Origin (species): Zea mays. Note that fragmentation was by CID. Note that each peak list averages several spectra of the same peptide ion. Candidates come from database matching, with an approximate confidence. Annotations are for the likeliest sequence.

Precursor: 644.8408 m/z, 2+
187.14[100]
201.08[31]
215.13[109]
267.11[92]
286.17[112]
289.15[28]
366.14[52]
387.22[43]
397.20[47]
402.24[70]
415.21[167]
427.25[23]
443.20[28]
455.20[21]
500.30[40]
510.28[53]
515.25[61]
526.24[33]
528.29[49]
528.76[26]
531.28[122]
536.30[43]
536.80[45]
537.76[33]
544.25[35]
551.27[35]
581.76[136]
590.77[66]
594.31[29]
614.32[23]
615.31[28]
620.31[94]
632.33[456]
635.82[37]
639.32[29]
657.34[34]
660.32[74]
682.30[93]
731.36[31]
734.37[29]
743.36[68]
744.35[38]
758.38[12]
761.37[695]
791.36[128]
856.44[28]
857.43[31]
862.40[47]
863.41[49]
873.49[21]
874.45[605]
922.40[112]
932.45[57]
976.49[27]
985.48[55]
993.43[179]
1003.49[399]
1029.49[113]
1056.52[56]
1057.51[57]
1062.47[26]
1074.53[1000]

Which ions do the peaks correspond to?
187.14: a(2)+, 201.08: internal AE, 215.13: b(2)+, 286.17: b(3)+, 289.15: y(2)+, 387.22: a(4)+, 397.20: b(4)-H2O+, 402.24: y(3)+, 415.21: b(4)+, 427.25: internal IAEL, 443.20: internal AELE, 500.30: a(5)+, 510.28: b(5)-H2O+, 528.29: b(5)+, 528.76: y(9)-H2O++, 531.28: y(4)+, 537.76: y(9)++, 594.31: y(10)++, 614.32: y(5)-H2O+, 615.31: y(5)-NH3+, 632.33: y(5)+, 635.82: precursor-H2O++, 639.32: b(6)-H2O+, 657.34: b(6)+, 743.36: y(6)-H2O+, 744.35: y(6)-NH3+, 758.38: b(7)+, 761.37: y(6)+, 856.44: y(7)-H2O+, 874.45: y(7)+, 985.48: y(8)-H2O+, 1003.49: y(8)+, 1056.52: y(9)-H2O+, 1057.51: y(9)-H2O+ isotope, 1074.53: y(9)+

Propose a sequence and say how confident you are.
TIAELETELNR
P(correct): 99%

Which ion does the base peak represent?
What appears at m/z 1074.53 is y(9)+, namely the last 9 residues (AELETELNR), charge 1+.